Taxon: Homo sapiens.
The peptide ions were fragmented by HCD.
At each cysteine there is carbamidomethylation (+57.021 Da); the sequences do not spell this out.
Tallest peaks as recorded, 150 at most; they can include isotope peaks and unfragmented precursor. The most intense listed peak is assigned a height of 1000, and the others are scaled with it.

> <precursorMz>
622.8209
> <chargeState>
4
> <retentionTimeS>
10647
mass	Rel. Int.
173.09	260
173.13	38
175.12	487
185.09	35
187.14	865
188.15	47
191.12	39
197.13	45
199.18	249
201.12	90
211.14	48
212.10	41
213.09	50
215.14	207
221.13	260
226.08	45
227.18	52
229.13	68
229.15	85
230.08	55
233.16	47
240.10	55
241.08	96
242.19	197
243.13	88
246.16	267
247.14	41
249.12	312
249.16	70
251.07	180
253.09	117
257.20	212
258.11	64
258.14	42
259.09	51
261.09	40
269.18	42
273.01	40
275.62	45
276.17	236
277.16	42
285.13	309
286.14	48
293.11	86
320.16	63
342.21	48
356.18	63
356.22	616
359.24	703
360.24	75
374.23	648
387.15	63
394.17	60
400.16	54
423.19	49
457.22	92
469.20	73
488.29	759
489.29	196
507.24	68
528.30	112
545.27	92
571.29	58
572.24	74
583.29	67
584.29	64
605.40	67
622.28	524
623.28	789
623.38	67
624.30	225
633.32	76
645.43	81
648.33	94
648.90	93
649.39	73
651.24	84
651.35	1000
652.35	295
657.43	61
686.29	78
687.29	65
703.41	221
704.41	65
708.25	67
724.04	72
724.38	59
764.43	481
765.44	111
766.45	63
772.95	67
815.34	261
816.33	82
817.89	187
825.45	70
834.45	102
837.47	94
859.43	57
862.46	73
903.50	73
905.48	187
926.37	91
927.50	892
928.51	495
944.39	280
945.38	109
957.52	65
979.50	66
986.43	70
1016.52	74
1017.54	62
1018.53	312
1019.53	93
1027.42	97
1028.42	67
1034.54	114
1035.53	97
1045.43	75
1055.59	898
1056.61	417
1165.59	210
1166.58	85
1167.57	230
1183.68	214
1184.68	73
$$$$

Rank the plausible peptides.
TAFHDNEETFLKKYLYEIAR, probability 0.99

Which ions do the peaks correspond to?
* 175.12 = y1 +R
* 246.16 = y2 +A
* 359.24 = y3 +I
* 488.29 = y4 +E
* 651.35 = y5 +Y
* 764.43 = y6 +L
* 927.50 = y7 +Y
* 1055.59 = y8 +K
* 528.30 = y8++
* 1183.68 = y9 +K
* 648.90 = y10++ +L
* 772.95 = y12++ +TF
* 837.47 = y13++ +E
* 1016.52 = y16++ +DNE
* 173.09 = b2 +TA
* 320.16 = b3 +F
* 457.22 = b4 +H
* 572.24 = b5 +D
* 686.29 = b6 +N
* 815.34 = b7 +E
* 944.39 = b8 +E
* 1045.43 = b9 +T
* 229.13 = y2-NH3
* 342.21 = y3-NH3
* 926.37 = b8-H2O
* 1027.42 = b9-H2O
* 215.14 = EI-CO internal
* 221.13 = TF-CO internal
* 230.08 = DN internal
* 241.08 = EE-H2O internal
* 242.19 = LK internal
* 243.13 = EI internal
* 249.12 = TF internal
* 249.16 = YL-CO internal
* 253.09 = HD internal
* 257.20 = KK internal
* 259.09 = EE internal
* 277.16 = YL internal
* 285.13 = FH internal
* 293.11 = YE internal
* 400.16 = FHD internal
* 286.14 = FH internal iso1
* 360.24 = y3 iso1
* 489.29 = y4 iso1
* 649.39 = y10++ iso1
* 652.35 = y5 iso1
* 687.29 = b6 iso1
* 765.44 = y6 iso1
* 816.33 = b7 iso1
* 928.51 = y7 iso1
* 1028.42 = b9-H2O iso1
* 1184.68 = y9 iso1